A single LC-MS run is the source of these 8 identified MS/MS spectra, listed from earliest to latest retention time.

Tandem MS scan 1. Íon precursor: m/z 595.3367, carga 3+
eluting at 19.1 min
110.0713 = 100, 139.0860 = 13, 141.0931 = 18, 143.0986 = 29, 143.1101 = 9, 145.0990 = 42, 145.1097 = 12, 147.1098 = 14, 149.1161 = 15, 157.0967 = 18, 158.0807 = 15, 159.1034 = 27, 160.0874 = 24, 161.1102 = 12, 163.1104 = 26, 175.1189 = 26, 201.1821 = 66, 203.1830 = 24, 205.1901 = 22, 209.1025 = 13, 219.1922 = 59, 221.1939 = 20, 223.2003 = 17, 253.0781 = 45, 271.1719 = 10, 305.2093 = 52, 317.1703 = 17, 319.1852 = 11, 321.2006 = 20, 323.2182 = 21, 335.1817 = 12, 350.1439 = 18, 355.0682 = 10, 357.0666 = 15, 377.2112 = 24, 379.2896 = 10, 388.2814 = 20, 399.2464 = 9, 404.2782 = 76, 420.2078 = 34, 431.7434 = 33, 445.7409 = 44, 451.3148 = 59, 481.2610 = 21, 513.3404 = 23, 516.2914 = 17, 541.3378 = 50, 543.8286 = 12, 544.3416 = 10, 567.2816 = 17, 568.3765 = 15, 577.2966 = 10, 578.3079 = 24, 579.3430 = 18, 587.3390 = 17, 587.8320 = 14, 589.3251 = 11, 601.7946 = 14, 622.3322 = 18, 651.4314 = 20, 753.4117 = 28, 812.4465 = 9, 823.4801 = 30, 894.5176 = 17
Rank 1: [iTRAQ8plex]-VHPDHAGDSIK[iTRAQ8plex] (0.99)
Fragment assignments:
110.0713 = 100 imm(H), 139.0860 = 13 n/a, 141.0931 = 18 n/a, 143.0986 = 29 n/a, 143.1101 = 9 n/a, 145.0990 = 42 n/a, 145.1097 = 12 n/a, 147.1098 = 14 n/a, 149.1161 = 15 n/a, 157.0967 = 18 n/a, 158.0807 = 15 n/a, 159.1034 = 27 n/a, 160.0874 = 24 n/a, 161.1102 = 12 n/a, 163.1104 = 26 n/a, 175.1189 = 26 n/a, 201.1821 = 66 n/a, 203.1830 = 24 n/a, 205.1901 = 22 n/a, 209.1025 = 13 n/a, 219.1922 = 59 n/a, 221.1939 = 20 n/a, 223.2003 = 17 n/a, 253.0781 = 45 n/a, 271.1719 = 10 b2^2, 305.2093 = 52 cleaved tag, 317.1703 = 17 n/a, 319.1852 = 11 n/a, 321.2006 = 20 n/a, 323.2182 = 21 n/a, 335.1817 = 12 n/a, 350.1439 = 18 int. HPD, 355.0682 = 10 n/a, 357.0666 = 15 n/a, 377.2112 = 24 b4^2, 379.2896 = 10 n/a, 388.2814 = 20 n/a, 399.2464 = 9 n/a, 404.2782 = 76 b1, 420.2078 = 34 n/a, 431.7434 = 33 n/a, 445.7409 = 44 b5^2, 451.3148 = 59 y1, 481.2610 = 21 b6^2, 513.3404 = 23 a2, 516.2914 = 17 y7^2, 541.3378 = 50 b2, 543.8286 = 12 n/a, 544.3416 = 10 n/a, 567.2816 = 17 b8^2, 568.3765 = 15 n/a, 577.2966 = 10 n/a, 578.3079 = 24 n/a, 579.3430 = 18 n/a, 587.3390 = 17 n/a, 587.8320 = 14 n/a, 589.3251 = 11 parent-H2O^3, 601.7946 = 14 b9-H2O^2, 622.3322 = 18 y9^2, 651.4314 = 20 y3, 753.4117 = 28 b4, 812.4465 = 9 n/a, 823.4801 = 30 y5, 894.5176 = 17 y6

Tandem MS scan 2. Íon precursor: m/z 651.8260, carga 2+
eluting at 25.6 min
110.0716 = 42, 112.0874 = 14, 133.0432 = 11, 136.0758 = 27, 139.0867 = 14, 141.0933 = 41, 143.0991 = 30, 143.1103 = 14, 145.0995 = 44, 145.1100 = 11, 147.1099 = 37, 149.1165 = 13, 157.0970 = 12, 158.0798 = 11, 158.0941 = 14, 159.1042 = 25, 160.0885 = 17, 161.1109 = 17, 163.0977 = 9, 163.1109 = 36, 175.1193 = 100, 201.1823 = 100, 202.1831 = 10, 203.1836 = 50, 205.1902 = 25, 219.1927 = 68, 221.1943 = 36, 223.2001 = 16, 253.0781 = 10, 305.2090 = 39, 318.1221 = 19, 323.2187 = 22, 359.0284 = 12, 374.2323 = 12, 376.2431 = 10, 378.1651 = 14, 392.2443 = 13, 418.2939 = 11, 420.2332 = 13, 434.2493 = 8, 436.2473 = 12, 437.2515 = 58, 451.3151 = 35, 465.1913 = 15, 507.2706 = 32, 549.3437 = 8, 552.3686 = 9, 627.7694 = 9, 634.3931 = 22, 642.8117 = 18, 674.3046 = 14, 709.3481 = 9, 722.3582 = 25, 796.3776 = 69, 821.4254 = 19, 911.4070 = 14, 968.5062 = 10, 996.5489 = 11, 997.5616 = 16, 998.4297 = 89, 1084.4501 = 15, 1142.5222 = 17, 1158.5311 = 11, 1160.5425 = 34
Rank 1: [iTRAQ8plex]-SDSGAVFC[Carbamidomethyl]R (0.99)
Fragment assignments:
110.0716 = 42 n/a, 112.0874 = 14 imm(R-NH3), 133.0432 = 11 imm(C(cam)), 136.0758 = 27 n/a, 139.0867 = 14 n/a, 141.0933 = 41 n/a, 143.0991 = 30 n/a, 143.1103 = 14 n/a, 145.0995 = 44 n/a, 145.1100 = 11 n/a, 147.1099 = 37 n/a, 149.1165 = 13 n/a, 157.0970 = 12 n/a, 158.0798 = 11 n/a, 158.0941 = 14 y1-NH3, 159.1042 = 25 n/a, 160.0885 = 17 n/a, 161.1109 = 17 n/a, 163.0977 = 9 n/a, 163.1109 = 36 n/a, 175.1193 = 100 y1, 201.1823 = 100 n/a, 202.1831 = 10 n/a, 203.1836 = 50 n/a, 205.1902 = 25 n/a, 219.1927 = 68 n/a, 221.1943 = 36 n/a, 223.2001 = 16 n/a, 253.0781 = 10 n/a, 305.2090 = 39 n/a, 318.1221 = 19 y2-NH3, 323.2187 = 22 n/a, 359.0284 = 12 n/a, 374.2323 = 12 n/a, 376.2431 = 10 n/a, 378.1651 = 14 n/a, 392.2443 = 13 b1, 418.2939 = 11 n/a, 420.2332 = 13 n/a, 434.2493 = 8 n/a, 436.2473 = 12 n/a, 437.2515 = 58 n/a, 451.3151 = 35 n/a, 465.1913 = 15 y3-NH3, 507.2706 = 32 b2, 549.3437 = 8 n/a, 552.3686 = 9 n/a, 627.7694 = 9 n/a, 634.3931 = 22 n/a, 642.8117 = 18 parent-H2O^2, 674.3046 = 14 n/a, 709.3481 = 9 y6, 722.3582 = 25 b5, 796.3776 = 69 y7, 821.4254 = 19 b6, 911.4070 = 14 y8, 968.5062 = 10 b7, 996.5489 = 11 n/a, 997.5616 = 16 n/a, 998.4297 = 89 n/a, 1084.4501 = 15 n/a, 1142.5222 = 17 n/a, 1158.5311 = 11 n/a, 1160.5425 = 34 n/a

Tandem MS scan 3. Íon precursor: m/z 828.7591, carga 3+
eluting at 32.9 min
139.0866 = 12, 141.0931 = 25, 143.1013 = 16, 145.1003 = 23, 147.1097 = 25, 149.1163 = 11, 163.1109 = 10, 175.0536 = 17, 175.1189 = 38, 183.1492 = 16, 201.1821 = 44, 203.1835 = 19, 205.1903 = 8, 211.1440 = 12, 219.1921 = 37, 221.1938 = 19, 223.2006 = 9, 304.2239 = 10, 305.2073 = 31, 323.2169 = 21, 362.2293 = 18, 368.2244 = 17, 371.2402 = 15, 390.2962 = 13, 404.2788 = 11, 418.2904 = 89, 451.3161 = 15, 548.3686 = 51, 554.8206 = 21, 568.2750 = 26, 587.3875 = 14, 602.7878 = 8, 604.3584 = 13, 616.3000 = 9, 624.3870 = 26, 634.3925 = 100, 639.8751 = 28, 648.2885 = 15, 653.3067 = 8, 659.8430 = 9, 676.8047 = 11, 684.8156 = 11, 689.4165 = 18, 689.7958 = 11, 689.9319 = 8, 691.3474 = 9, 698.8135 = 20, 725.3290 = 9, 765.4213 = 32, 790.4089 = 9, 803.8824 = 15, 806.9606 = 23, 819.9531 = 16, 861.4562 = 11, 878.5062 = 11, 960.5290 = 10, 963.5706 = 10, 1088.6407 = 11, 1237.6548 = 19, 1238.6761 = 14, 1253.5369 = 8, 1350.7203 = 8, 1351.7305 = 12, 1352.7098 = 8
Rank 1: [iTRAQ8plex]-IRDGNC[Carbamidomethyl]DC[Carbamidomethyl]TPLLGC[Carbamidomethyl]PK[iTRAQ8plex] (0.99)
Fragment assignments:
139.0866 = 12 n/a, 141.0931 = 25 n/a, 143.1013 = 16 n/a, 145.1003 = 23 n/a, 147.1097 = 25 n/a, 149.1163 = 11 n/a, 163.1109 = 10 n/a, 175.0536 = 17 n/a, 175.1189 = 38 n/a, 183.1492 = 16 n/a, 201.1821 = 44 n/a, 203.1835 = 19 n/a, 205.1903 = 8 n/a, 211.1440 = 12 n/a, 219.1921 = 37 n/a, 221.1938 = 19 n/a, 223.2006 = 9 n/a, 304.2239 = 10 n/a, 305.2073 = 31 n/a, 323.2169 = 21 n/a, 362.2293 = 18 n/a, 368.2244 = 17 n/a, 371.2402 = 15 n/a, 390.2962 = 13 a1, 404.2788 = 11 n/a, 418.2904 = 89 b1, 451.3161 = 15 y1, 548.3686 = 51 y2, 554.8206 = 21 n/a, 568.2750 = 26 b7^2, 587.3875 = 14 n/a, 602.7878 = 8 n/a, 604.3584 = 13 n/a, 616.3000 = 9 n/a, 624.3870 = 26 n/a, 634.3925 = 100 n/a, 639.8751 = 28 n/a, 648.2885 = 15 b8^2, 653.3067 = 8 n/a, 659.8430 = 9 n/a, 676.8047 = 11 n/a, 684.8156 = 11 n/a, 689.4165 = 18 b3, 689.7958 = 11 n/a, 689.9319 = 8 n/a, 691.3474 = 9 n/a, 698.8135 = 20 b9^2, 725.3290 = 9 n/a, 765.4213 = 32 y4, 790.4089 = 9 n/a, 803.8824 = 15 b11^2, 806.9606 = 23 n/a, 819.9531 = 16 n/a, 861.4562 = 11 n/a, 878.5062 = 11 y5, 960.5290 = 10 n/a, 963.5706 = 10 n/a, 1088.6407 = 11 y7, 1237.6548 = 19 n/a, 1238.6761 = 14 n/a, 1253.5369 = 8 n/a, 1350.7203 = 8 n/a, 1351.7305 = 12 n/a, 1352.7098 = 8 n/a

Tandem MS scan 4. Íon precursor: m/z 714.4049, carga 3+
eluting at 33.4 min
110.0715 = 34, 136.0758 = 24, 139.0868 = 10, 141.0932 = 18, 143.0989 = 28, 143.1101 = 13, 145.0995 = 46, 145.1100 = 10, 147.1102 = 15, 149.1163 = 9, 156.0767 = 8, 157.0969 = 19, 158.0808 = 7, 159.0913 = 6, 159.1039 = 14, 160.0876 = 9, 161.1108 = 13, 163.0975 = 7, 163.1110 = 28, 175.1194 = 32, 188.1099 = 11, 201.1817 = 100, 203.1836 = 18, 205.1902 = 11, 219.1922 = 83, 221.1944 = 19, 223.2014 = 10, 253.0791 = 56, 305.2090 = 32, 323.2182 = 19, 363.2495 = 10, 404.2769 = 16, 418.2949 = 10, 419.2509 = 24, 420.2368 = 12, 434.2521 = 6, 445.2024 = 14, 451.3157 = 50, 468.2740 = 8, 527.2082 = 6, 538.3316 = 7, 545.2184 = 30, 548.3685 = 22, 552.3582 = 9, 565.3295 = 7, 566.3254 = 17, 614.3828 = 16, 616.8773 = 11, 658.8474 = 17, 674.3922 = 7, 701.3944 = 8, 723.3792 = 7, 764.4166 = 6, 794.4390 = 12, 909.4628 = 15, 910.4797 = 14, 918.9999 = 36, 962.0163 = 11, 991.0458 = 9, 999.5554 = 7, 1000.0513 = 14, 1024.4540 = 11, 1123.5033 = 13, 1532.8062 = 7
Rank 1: [iTRAQ8plex]-NFLDDEGK[iTRAQ8plex]YK[iTRAQ8plex] (0.99)
Fragment assignments:
110.0715 = 34 n/a, 136.0758 = 24 imm(Y), 139.0868 = 10 n/a, 141.0932 = 18 n/a, 143.0989 = 28 n/a, 143.1101 = 13 n/a, 145.0995 = 46 n/a, 145.1100 = 10 n/a, 147.1102 = 15 n/a, 149.1163 = 9 n/a, 156.0767 = 8 n/a, 157.0969 = 19 n/a, 158.0808 = 7 n/a, 159.0913 = 6 n/a, 159.1039 = 14 n/a, 160.0876 = 9 n/a, 161.1108 = 13 n/a, 163.0975 = 7 n/a, 163.1110 = 28 n/a, 175.1194 = 32 n/a, 188.1099 = 11 n/a, 201.1817 = 100 n/a, 203.1836 = 18 n/a, 205.1902 = 11 n/a, 219.1922 = 83 n/a, 221.1944 = 19 n/a, 223.2014 = 10 n/a, 253.0791 = 56 n/a, 305.2090 = 32 n/a, 323.2182 = 19 n/a, 363.2495 = 10 n/a, 404.2769 = 16 n/a, 418.2949 = 10 n/a, 419.2509 = 24 b1, 420.2368 = 12 n/a, 434.2521 = 6 n/a, 445.2024 = 14 n/a, 451.3157 = 50 y1, 468.2740 = 8 n/a, 527.2082 = 6 n/a, 538.3316 = 7 a2, 545.2184 = 30 n/a, 548.3685 = 22 n/a, 552.3582 = 9 y4^2, 565.3295 = 7 n/a, 566.3254 = 17 b2, 614.3828 = 16 y2, 616.8773 = 11 y5^2, 658.8474 = 17 n/a, 674.3922 = 7 y6^2, 701.3944 = 8 n/a, 723.3792 = 7 n/a, 764.4166 = 6 b8^2, 794.4390 = 12 b4, 909.4628 = 15 b5, 910.4797 = 14 n/a, 918.9999 = 36 n/a, 962.0163 = 11 n/a, 991.0458 = 9 n/a, 999.5554 = 7 n/a, 1000.0513 = 14 n/a, 1024.4540 = 11 n/a, 1123.5033 = 13 n/a, 1532.8062 = 7 n/a

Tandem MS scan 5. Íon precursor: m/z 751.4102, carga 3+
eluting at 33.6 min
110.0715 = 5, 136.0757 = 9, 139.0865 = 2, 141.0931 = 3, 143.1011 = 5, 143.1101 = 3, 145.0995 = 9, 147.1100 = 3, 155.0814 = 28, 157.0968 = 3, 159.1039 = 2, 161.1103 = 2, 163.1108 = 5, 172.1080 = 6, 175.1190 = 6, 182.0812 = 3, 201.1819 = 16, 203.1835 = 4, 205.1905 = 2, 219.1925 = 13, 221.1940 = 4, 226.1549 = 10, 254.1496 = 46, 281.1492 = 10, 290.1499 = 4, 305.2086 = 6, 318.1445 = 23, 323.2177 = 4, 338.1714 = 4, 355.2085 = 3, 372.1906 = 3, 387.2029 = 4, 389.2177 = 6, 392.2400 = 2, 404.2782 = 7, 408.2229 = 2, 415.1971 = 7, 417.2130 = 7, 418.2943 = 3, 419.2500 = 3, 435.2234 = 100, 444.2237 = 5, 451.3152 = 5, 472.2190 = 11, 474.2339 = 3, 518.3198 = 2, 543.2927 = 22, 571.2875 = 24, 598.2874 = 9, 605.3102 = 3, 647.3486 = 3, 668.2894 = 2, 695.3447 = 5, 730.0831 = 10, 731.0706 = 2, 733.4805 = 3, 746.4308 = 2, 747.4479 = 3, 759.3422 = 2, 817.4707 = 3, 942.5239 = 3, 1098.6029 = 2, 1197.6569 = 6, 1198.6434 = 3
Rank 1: [iTRAQ8plex]-NVEVAIMK[iTRAQ8plex]PNEPM[Oxidation]R (0.90)
Fragment assignments:
110.0715 = 5 n/a, 136.0757 = 9 n/a, 139.0865 = 2 n/a, 141.0931 = 3 n/a, 143.1011 = 5 n/a, 143.1101 = 3 n/a, 145.0995 = 9 n/a, 147.1100 = 3 n/a, 155.0814 = 28 n/a, 157.0968 = 3 n/a, 159.1039 = 2 n/a, 161.1103 = 2 n/a, 163.1108 = 5 n/a, 172.1080 = 6 n/a, 175.1190 = 6 y1, 182.0812 = 3 n/a, 201.1819 = 16 n/a, 203.1835 = 4 n/a, 205.1905 = 2 n/a, 219.1925 = 13 n/a, 221.1940 = 4 n/a, 226.1549 = 10 n/a, 254.1496 = 46 n/a, 281.1492 = 10 n/a, 290.1499 = 4 n/a, 305.2086 = 6 cleaved tag, 318.1445 = 23 n/a, 323.2177 = 4 n/a, 338.1714 = 4 n/a, 355.2085 = 3 y3-CH4SO, 372.1906 = 3 n/a, 387.2029 = 4 n/a, 389.2177 = 6 n/a, 392.2400 = 2 n/a, 404.2782 = 7 n/a, 408.2229 = 2 n/a, 415.1971 = 7 n/a, 417.2130 = 7 n/a, 418.2943 = 3 n/a, 419.2500 = 3 b1, 435.2234 = 100 n/a, 444.2237 = 5 n/a, 451.3152 = 5 n/a, 472.2190 = 11 n/a, 474.2339 = 3 n/a, 518.3198 = 2 b2, 543.2927 = 22 n/a, 571.2875 = 24 n/a, 598.2874 = 9 y5-CH4SO, 605.3102 = 3 n/a, 647.3486 = 3 n/a, 668.2894 = 2 n/a, 695.3447 = 5 y6-CH4SO, 730.0831 = 10 parent-CH4SO^3, 731.0706 = 2 n/a, 733.4805 = 3 n/a, 746.4308 = 2 b4, 747.4479 = 3 b8^2, 759.3422 = 2 y6, 817.4707 = 3 b5, 942.5239 = 3 n/a, 1098.6029 = 2 n/a, 1197.6569 = 6 n/a, 1198.6434 = 3 n/a

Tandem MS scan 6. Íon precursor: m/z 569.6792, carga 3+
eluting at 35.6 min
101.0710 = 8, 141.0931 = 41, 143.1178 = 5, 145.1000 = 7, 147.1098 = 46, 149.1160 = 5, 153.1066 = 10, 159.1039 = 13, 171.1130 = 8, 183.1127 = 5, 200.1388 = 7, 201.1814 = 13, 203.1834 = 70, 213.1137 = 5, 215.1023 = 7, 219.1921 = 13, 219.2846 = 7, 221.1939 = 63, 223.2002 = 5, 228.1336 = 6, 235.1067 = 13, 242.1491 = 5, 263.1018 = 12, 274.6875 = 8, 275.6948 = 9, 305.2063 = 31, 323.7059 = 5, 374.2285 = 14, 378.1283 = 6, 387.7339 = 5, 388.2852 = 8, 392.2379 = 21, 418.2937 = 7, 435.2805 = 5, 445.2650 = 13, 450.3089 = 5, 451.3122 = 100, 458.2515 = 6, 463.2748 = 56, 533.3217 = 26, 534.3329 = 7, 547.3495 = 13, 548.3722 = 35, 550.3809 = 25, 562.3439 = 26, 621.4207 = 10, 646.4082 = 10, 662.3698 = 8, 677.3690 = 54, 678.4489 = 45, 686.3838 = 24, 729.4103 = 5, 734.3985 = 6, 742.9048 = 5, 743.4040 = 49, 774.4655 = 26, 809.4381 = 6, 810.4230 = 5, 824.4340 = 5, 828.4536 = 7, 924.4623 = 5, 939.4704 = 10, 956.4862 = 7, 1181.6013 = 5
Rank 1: [iTRAQ8plex]-LDIQVASQPK[iTRAQ8plex] (0.99)
Fragment assignments:
101.0710 = 8 imm(Q), 141.0931 = 41 n/a, 143.1178 = 5 n/a, 145.1000 = 7 n/a, 147.1098 = 46 n/a, 149.1160 = 5 n/a, 153.1066 = 10 n/a, 159.1039 = 13 n/a, 171.1130 = 8 n/a, 183.1127 = 5 n/a, 200.1388 = 7 n/a, 201.1814 = 13 n/a, 203.1834 = 70 n/a, 213.1137 = 5 n/a, 215.1023 = 7 n/a, 219.1921 = 13 n/a, 219.2846 = 7 n/a, 221.1939 = 63 n/a, 223.2002 = 5 n/a, 228.1336 = 6 n/a, 235.1067 = 13 n/a, 242.1491 = 5 n/a, 263.1018 = 12 n/a, 274.6875 = 8 y2^2, 275.6948 = 9 n/a, 305.2063 = 31 n/a, 323.7059 = 5 n/a, 374.2285 = 14 n/a, 378.1283 = 6 n/a, 387.7339 = 5 n/a, 388.2852 = 8 n/a, 392.2379 = 21 y8^3, 418.2937 = 7 b1, 435.2805 = 5 n/a, 445.2650 = 13 n/a, 450.3089 = 5 n/a, 451.3122 = 100 y1, 458.2515 = 6 n/a, 463.2748 = 56 n/a, 533.3217 = 26 b2, 534.3329 = 7 n/a, 547.3495 = 13 n/a, 548.3722 = 35 y2, 550.3809 = 25 n/a, 562.3439 = 26 n/a, 621.4207 = 10 n/a, 646.4082 = 10 b3, 662.3698 = 8 n/a, 677.3690 = 54 n/a, 678.4489 = 45 n/a, 686.3838 = 24 n/a, 729.4103 = 5 n/a, 734.3985 = 6 n/a, 742.9048 = 5 n/a, 743.4040 = 49 n/a, 774.4655 = 26 b4, 809.4381 = 6 n/a, 810.4230 = 5 n/a, 824.4340 = 5 n/a, 828.4536 = 7 n/a, 924.4623 = 5 n/a, 939.4704 = 10 n/a, 956.4862 = 7 n/a, 1181.6013 = 5 n/a

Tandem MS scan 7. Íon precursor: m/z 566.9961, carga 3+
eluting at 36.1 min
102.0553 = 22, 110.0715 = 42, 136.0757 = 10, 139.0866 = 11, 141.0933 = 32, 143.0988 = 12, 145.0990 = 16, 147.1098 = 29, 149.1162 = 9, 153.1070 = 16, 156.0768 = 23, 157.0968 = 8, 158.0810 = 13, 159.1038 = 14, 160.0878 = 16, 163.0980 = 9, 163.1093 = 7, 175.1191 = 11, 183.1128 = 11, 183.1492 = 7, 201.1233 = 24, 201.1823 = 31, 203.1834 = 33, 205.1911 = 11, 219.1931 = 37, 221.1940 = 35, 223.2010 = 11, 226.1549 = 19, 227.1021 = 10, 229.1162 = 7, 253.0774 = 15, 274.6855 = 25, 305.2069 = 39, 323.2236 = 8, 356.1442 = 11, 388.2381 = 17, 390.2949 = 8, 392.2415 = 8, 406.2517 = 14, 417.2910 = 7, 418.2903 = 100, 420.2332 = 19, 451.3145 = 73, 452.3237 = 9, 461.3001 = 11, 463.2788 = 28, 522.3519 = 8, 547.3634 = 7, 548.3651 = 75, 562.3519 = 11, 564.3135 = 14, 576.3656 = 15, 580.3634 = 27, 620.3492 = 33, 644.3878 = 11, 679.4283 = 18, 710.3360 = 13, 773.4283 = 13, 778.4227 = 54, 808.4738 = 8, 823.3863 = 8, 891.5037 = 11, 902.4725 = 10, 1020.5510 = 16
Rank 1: [iTRAQ8plex]-SAISDIEVEK[iTRAQ8plex] (0.99)
Fragment assignments:
102.0553 = 22 imm(E), 110.0715 = 42 n/a, 136.0757 = 10 n/a, 139.0866 = 11 n/a, 141.0933 = 32 n/a, 143.0988 = 12 n/a, 145.0990 = 16 n/a, 147.1098 = 29 n/a, 149.1162 = 9 n/a, 153.1070 = 16 n/a, 156.0768 = 23 n/a, 157.0968 = 8 n/a, 158.0810 = 13 n/a, 159.1038 = 14 n/a, 160.0878 = 16 n/a, 163.0980 = 9 n/a, 163.1093 = 7 n/a, 175.1191 = 11 n/a, 183.1128 = 11 n/a, 183.1492 = 7 n/a, 201.1233 = 24 n/a, 201.1823 = 31 n/a, 203.1834 = 33 n/a, 205.1911 = 11 n/a, 219.1931 = 37 n/a, 221.1940 = 35 n/a, 223.2010 = 11 n/a, 226.1549 = 19 n/a, 227.1021 = 10 n/a, 229.1162 = 7 n/a, 253.0774 = 15 n/a, 274.6855 = 25 n/a, 305.2069 = 39 n/a, 323.2236 = 8 n/a, 356.1442 = 11 n/a, 388.2381 = 17 n/a, 390.2949 = 8 n/a, 392.2415 = 8 b1, 406.2517 = 14 n/a, 417.2910 = 7 n/a, 418.2903 = 100 n/a, 420.2332 = 19 n/a, 451.3145 = 73 y1, 452.3237 = 9 n/a, 461.3001 = 11 n/a, 463.2788 = 28 b2, 522.3519 = 8 n/a, 547.3634 = 7 n/a, 548.3651 = 75 a3, 562.3519 = 11 y2-H2O, 564.3135 = 14 n/a, 576.3656 = 15 b3, 580.3634 = 27 y2, 620.3492 = 33 n/a, 644.3878 = 11 n/a, 679.4283 = 18 y3, 710.3360 = 13 n/a, 773.4283 = 13 n/a, 778.4227 = 54 b5, 808.4738 = 8 y4, 823.3863 = 8 n/a, 891.5037 = 11 b6, 902.4725 = 10 n/a, 1020.5510 = 16 b7

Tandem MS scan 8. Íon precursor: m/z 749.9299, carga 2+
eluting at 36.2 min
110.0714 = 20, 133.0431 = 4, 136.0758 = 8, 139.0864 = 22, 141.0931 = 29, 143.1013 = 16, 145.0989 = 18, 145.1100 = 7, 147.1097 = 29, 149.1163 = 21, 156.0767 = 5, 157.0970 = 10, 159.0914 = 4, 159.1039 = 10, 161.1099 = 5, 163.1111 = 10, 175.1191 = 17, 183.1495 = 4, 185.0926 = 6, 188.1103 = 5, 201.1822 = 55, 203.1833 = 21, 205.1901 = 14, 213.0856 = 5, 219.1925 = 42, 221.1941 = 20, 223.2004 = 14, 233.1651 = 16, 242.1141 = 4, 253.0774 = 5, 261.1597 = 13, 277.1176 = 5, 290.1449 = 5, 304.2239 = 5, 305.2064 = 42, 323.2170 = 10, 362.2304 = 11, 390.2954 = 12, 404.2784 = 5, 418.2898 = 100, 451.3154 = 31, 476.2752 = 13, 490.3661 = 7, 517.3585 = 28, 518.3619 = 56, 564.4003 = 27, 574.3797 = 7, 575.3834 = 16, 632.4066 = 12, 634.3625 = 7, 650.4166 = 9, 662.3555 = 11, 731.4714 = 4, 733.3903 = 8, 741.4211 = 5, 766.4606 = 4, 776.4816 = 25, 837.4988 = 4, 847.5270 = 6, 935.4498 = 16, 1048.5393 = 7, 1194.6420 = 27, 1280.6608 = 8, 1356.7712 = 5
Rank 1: [iTRAQ8plex]-GNWASDLK[iTRAQ8plex] (0.90)
Fragment assignments:
110.0714 = 20 n/a, 133.0431 = 4 n/a, 136.0758 = 8 n/a, 139.0864 = 22 n/a, 141.0931 = 29 n/a, 143.1013 = 16 n/a, 145.0989 = 18 n/a, 145.1100 = 7 n/a, 147.1097 = 29 n/a, 149.1163 = 21 n/a, 156.0767 = 5 n/a, 157.0970 = 10 n/a, 159.0914 = 4 imm(W), 159.1039 = 10 n/a, 161.1099 = 5 n/a, 163.1111 = 10 n/a, 175.1191 = 17 n/a, 183.1495 = 4 n/a, 185.0926 = 6 n/a, 188.1103 = 5 n/a, 201.1822 = 55 n/a, 203.1833 = 21 n/a, 205.1901 = 14 n/a, 213.0856 = 5 n/a, 219.1925 = 42 n/a, 221.1941 = 20 n/a, 223.2004 = 14 n/a, 233.1651 = 16 n/a, 242.1141 = 4 n/a, 253.0774 = 5 n/a, 261.1597 = 13 n/a, 277.1176 = 5 n/a, 290.1449 = 5 n/a, 304.2239 = 5 n/a, 305.2064 = 42 n/a, 323.2170 = 10 n/a, 362.2304 = 11 b1, 390.2954 = 12 n/a, 404.2784 = 5 n/a, 418.2898 = 100 n/a, 451.3154 = 31 y1, 476.2752 = 13 b2, 490.3661 = 7 n/a, 517.3585 = 28 n/a, 518.3619 = 56 n/a, 564.4003 = 27 y2, 574.3797 = 7 n/a, 575.3834 = 16 n/a, 632.4066 = 12 n/a, 634.3625 = 7 a3, 650.4166 = 9 n/a, 662.3555 = 11 b3, 731.4714 = 4 n/a, 733.3903 = 8 b4, 741.4211 = 5 parent-NH3^2, 766.4606 = 4 y4, 776.4816 = 25 n/a, 837.4988 = 4 y5, 847.5270 = 6 n/a, 935.4498 = 16 b6, 1048.5393 = 7 b7, 1194.6420 = 27 n/a, 1280.6608 = 8 n/a, 1356.7712 = 5 n/a

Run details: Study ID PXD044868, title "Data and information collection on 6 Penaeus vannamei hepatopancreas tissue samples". The sample was sourced from Penaeus vannamei. Sample conditions: material: hepatopancreas; treatment: white spot syndrome virus infection; time: 12 h post infection. Protease for the digest: trypsin. Measured on Q Exactive HF.